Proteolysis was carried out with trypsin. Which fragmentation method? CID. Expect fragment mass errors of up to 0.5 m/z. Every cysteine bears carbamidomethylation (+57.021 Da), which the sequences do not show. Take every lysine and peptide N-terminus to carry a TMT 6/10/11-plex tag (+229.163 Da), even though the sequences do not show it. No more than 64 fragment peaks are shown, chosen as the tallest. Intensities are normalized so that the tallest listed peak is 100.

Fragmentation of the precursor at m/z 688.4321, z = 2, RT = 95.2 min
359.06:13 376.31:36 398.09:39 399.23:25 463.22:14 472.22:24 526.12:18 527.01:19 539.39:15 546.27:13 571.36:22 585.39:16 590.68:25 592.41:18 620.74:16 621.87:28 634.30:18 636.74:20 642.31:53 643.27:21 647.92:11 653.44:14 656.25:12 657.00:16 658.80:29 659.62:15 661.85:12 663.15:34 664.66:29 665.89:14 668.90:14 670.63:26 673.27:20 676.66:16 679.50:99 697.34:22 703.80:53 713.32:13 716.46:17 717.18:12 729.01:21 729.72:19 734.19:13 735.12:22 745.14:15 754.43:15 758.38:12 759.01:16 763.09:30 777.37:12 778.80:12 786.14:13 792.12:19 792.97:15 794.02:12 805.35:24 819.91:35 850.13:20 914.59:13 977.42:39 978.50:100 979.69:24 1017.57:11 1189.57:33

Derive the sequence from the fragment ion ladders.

The neutral mass calculated from the precursor m/z 688.4321 and charge 2+ is 1374.850 Da.

Here is the y series, read from the C-terminus and starting from water plus a proton (19.018):
y1 376.31: +357.29 = K(+229.16)
y2 463.22: +86.91 = S
y4 663.15: +199.93 = a gap consistent with A + E, or L/I + S, or T + V
y5 734.19: +71.04 = A
y6 805.35: +71.16 = A
y8 1017.57: +212.22 = a gap consistent with D + P, or L/I + V
Remaining mass between the last y ion and MH+: 358.29 = E with the terminal +229.16

Here is the b series, read from the N-terminus and starting from a proton (1.007):
b1 359.06: +358.05 = E with the terminal +229.16
b2 472.22: +113.16 = L/I
b3 571.36: +99.14 = V
b4 642.31: +70.95 = A
b5 713.32: +71.01 = A

Partial sequence: ELVAA[199.93]SK. Read L as L or I.

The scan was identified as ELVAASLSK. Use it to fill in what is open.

Gap 199.93 -> SL (200.116)
Its calculated mass is 1374.849 Da, and the precursor gives 1374.850.

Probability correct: 99%
Annotation:
ion	m/z
b1	359.06
y1	376.31
y2	463.22
b2	472.22
b3	571.36
b4	642.31
b4 isotope	643.27
y4	663.15
precursor-H2O^2+	679.50
b5	713.32
y5	734.19
y6	805.35
y8	1017.57